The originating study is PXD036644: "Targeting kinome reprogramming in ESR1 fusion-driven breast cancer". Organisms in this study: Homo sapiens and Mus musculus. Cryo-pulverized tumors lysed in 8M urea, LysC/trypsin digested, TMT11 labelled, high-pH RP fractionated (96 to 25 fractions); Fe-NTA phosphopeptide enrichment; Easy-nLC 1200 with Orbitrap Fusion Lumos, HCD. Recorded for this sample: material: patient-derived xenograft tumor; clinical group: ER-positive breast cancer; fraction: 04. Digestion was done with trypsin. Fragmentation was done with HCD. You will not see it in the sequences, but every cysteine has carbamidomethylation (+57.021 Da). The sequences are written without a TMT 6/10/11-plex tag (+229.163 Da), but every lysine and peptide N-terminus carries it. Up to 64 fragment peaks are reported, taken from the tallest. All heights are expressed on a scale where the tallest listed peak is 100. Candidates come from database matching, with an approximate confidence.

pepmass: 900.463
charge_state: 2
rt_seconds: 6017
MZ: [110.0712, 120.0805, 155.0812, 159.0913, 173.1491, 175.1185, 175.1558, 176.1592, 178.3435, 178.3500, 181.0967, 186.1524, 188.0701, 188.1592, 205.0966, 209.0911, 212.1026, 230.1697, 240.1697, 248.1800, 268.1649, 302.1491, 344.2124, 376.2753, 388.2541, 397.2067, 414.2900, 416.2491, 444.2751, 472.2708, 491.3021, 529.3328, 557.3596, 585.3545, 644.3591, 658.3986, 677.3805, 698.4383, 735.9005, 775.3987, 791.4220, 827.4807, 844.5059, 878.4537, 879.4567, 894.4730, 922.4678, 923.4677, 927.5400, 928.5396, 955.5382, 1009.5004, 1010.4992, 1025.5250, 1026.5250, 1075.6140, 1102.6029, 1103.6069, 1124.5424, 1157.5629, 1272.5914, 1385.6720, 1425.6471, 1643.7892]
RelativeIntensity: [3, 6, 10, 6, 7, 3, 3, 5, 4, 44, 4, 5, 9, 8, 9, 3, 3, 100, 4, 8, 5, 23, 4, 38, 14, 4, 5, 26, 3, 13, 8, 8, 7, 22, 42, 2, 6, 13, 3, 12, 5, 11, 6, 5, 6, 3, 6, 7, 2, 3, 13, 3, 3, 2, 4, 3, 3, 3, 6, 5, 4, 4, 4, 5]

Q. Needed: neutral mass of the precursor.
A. 1798.911 Da, where the mass equals 2 times (m/z − 1.00728).

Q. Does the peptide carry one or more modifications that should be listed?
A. None.

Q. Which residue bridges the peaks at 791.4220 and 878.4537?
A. Gap of 87.0317 observed, consistent with residue mass 87.0320 for serine (S).

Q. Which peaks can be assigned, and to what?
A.
y1	376.28
y2	491.30
y3	677.38
y4	791.42
y5	878.45
y6	1025.53
b1	416.25
b2	529.33
b3	644.36
b4	775.40
b5	922.47
b6	1009.50
a1	388.25
a5	894.47
F immonium	120.08
W immonium	159.09
tag ion	230.17
b5 isotope	923.47
b6 isotope	1010.50

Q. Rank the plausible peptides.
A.
  WLDMFSNWDK: 0.99